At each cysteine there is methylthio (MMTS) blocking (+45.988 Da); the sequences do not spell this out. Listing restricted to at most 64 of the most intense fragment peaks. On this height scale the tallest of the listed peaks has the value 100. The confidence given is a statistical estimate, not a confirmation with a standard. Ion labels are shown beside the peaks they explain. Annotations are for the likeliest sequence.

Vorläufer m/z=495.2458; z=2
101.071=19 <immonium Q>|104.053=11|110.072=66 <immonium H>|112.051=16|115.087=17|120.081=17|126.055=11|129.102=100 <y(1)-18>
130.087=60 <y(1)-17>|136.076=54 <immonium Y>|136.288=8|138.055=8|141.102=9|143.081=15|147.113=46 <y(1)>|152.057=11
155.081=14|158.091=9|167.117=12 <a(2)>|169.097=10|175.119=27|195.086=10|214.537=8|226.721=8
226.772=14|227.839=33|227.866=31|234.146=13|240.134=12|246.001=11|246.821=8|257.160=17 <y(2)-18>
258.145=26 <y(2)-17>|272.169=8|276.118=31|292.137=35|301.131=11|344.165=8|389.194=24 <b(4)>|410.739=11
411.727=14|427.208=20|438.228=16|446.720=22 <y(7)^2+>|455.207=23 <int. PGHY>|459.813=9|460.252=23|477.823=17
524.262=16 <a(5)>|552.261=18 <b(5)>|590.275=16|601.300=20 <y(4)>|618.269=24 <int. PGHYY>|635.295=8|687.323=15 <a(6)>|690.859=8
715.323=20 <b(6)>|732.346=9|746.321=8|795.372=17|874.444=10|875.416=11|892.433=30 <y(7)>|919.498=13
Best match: PPGHYYQK
Match confidence: 0.99
PTMs: none
Mass error: +0.4 ppm
Share of listed intensity explained: 49%
Bond coverage: 5 of 7
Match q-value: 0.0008
From protein: OCIA domain-containing protein 1 (OCIAD1, Q9NX40)
Species: Homo sapiens
Precursor neutral mass: 988.477 Da
Stretches of unproven order: P2-H4

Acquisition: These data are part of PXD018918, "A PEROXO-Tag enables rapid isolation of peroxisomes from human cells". The sample analysed here came from Homo sapiens. Digested with trypsin. Measured on Q Exactive HF-X.